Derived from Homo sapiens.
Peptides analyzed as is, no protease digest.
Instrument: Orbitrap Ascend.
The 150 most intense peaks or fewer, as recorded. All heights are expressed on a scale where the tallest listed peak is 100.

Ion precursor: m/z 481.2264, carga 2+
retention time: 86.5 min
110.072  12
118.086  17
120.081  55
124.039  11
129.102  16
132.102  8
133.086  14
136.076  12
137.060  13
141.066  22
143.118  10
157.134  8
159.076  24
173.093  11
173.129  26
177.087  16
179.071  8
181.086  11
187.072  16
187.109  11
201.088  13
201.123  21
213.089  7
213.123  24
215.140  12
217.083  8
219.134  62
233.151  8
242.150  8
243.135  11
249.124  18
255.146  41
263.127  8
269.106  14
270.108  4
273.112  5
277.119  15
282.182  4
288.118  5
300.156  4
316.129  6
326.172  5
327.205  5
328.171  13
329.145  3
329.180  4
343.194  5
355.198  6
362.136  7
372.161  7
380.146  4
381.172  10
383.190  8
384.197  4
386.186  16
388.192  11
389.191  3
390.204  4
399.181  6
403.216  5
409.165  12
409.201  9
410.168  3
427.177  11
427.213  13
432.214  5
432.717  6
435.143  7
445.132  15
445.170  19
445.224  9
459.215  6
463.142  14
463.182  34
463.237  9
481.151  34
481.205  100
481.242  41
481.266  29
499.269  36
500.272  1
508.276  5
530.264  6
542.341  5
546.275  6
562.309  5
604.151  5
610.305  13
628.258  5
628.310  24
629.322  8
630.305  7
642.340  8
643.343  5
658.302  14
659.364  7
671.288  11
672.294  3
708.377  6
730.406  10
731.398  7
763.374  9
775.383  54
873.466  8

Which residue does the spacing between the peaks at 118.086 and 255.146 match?
The difference is 137.060, which corresponds to histidine (H), residue mass 137.059.

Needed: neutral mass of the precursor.
960.438 Da. Working: subtract the proton mass 1.00728 from the m/z, then multiply by 2.

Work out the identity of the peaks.
118.086 y1, 255.146 y2, 386.186 y3, 499.269 y4, 628.310 y5, 775.383 y6, 388.192 y6²⁺, 187.072 b2, 463.182 b4, 610.305 y5-H2O, 316.129 b3-H2O, 445.170 b4-H2O, 159.076 a2, 390.204 int(FEL), 110.072 immonium H, 120.081 immonium F, 500.272 y4 isotope

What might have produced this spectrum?
GEFELMHV [0.99]

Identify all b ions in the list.
b2 and b4.

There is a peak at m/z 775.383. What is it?
m/z 775.383 corresponds to y6, i.e. the last 6 residues (FELMHV), charge 1+.

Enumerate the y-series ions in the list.
y1, y2, y3, y4, y5 and y6.

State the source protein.
Pre-mRNA-splicing factor 38A (PRPF38A, Q8NAV1), residues 137 to 144.